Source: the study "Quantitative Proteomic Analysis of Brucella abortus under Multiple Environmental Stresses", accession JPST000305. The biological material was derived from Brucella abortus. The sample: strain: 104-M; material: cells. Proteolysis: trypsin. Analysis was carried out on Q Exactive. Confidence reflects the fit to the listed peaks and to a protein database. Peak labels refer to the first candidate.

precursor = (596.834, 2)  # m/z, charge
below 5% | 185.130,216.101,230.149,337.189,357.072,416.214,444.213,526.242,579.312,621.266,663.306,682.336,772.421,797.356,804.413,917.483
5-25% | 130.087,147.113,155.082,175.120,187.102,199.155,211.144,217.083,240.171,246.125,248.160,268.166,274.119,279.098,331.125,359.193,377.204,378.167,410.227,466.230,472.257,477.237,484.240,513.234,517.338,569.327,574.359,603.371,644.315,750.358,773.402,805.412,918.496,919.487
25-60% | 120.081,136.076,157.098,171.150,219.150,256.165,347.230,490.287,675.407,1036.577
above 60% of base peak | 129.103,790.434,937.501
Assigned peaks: y1 (147.113); y3 (347.230); y5 (517.338); y6 (574.359); y7 (675.407); y8 (790.434); y9 (937.501); y10 (1036.577); b2 (157.098); b3 (256.165); y1-NH3 (130.087); y8-H2O (772.421); y8-NH3 (773.402); y9-H2O (919.487); a2 (129.103); int. TGG (216.101); int. DT (217.083); int. DTGG (331.125); Imm-F (120.081)
What it could be:
#1 GVVFDTGGISIK | almost certain, 99%
Calculated monoisotopic mass: 1191.6499 Da
From protein: Probable cytosol aminopeptidase (pepA, Q57E51)
Position in protein: 264-275
Stretches of unproven order: G1-V2, G8-I9, S10-I11